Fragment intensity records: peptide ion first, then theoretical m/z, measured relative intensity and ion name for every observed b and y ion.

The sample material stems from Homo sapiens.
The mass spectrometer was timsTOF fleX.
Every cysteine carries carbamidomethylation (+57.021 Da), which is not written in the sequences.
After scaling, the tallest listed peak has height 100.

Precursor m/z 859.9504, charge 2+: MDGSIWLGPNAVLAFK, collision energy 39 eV
859.504 31 y8
860.397 12 b8
916.525 100 y9
1029.609 68 y10
1215.688 65 y11

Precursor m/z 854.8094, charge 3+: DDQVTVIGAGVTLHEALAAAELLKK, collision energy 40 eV
843.530 57 y8
896.520 68 y18^2+
931.486 32 b19^2+
953.062 64 y19^2+
1002.596 99 y20^2+
1053.120 92 y21^2+
1102.654 100 y22^2+
1156.584 39 b12
1156.694 49 y11

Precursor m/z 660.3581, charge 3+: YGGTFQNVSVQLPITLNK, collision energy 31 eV
768.331 79 b7
867.400 14 b8
926.567 56 y8
954.432 58 b9
1025.635 61 y9
1053.500 37 b10
1112.667 62 y10
1181.559 100 b11

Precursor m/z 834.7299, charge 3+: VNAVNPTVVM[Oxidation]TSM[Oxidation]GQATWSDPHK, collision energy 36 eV
583.283 48 y5
854.377 59 y15^2+
903.911 96 y16^2+
1002.961 100 y18^2+
1059.983 99 y19^2+
1109.517 60 y20^2+
1126.528 14 y10
1145.036 30 y21^2+
1376.655 62 b13

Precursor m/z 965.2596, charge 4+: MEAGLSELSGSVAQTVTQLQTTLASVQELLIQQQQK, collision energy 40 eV
718.308 90 b7
831.392 50 b8
885.515 42 y7
918.424 56 b9
975.445 26 b10
978.542 74 y17^2+
998.599 28 y8
1035.084 100 y18^2+
1062.477 78 b11
1099.113 85 y19^2+
1161.546 35 b12

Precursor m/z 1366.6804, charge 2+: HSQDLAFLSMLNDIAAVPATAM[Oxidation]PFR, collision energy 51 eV
906.450 19 y8
912.457 92 b8
1005.519 70 y9
1076.556 70 y10
1130.530 100 b10
1357.657 53 b12

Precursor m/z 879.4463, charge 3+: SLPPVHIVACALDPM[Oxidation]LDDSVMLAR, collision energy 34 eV
746.363 100 y13^2+
906.435 34 y8
914.546 16 b9
1019.519 30 y9
1072.021 84 y19^2+
1074.576 14 b10
1145.614 67 b11

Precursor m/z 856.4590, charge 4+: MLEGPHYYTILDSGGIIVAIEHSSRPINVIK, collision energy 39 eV
817.880 84 b15^2+
838.496 49 y15^2+
874.422 32 b16^2+
895.038 92 y16^2+
923.549 91 y17^2+
926.578 32 y8
930.964 19 b17^2+
952.060 100 y18^2+
980.498 52 b18^2+
991.434 69 b8
995.576 76 y19^2+
1013.610 26 y9
1053.089 56 y20^2+
1092.482 59 b9
1109.631 35 y21^2+
1205.566 62 b10
1205.609 54 b22^2+

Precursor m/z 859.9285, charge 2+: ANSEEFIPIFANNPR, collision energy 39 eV
678.273 21 b6
718.363 25 y6
888.410 49 b8
928.500 100 y8
1041.584 35 y9
1188.652 49 y10